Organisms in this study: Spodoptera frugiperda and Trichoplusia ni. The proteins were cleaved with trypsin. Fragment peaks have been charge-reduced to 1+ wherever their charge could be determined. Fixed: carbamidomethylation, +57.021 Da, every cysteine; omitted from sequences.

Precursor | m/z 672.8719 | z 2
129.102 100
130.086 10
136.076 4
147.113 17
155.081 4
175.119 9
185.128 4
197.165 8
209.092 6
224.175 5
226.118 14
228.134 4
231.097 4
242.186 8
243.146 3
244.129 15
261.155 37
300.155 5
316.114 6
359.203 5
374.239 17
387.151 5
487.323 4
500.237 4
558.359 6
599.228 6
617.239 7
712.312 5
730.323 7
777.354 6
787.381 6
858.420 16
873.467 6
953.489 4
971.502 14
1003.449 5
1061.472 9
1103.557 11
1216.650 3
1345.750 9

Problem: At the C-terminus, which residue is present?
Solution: That is lysine (K).

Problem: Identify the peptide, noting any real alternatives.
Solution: KLTEAEDAIINK (confidence 99%)

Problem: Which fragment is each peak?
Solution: 129.102 (y1-H2O), 261.155 (y2), 147.113 (y1), 374.239 (y3), 858.420 (b8), 244.129 (y2-NH3), 971.502 (b9), 1103.557 (y10), 130.086 (y1-NH3), 242.186 (b2), 787.381 (b7), 873.467 (y8), 558.359 (y5), 316.114 (int AED), 300.155 (int DAI), 387.151 (int AEDA), 224.175 (b2-H2O), 228.134 (int IN), 487.323 (y4), 185.128 (int AI), 953.489 (b9-H2O), 231.097 (int TE), 1216.650 (y11), 243.146 (y2-H2O)

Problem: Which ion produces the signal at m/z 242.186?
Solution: The ion b2 gives the peak at m/z 242.186; it corresponds to the first 2 residues (KL), charge 1+.

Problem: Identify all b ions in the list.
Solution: b2, b7, b8 and b9.

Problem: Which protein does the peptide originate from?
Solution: Small ribosomal subunit protein eS8 (RpS8, Q8WQI5, Spodoptera frugiperda), residues 128 to 139; the same sequence is also encoded elsewhere (other genes: 3).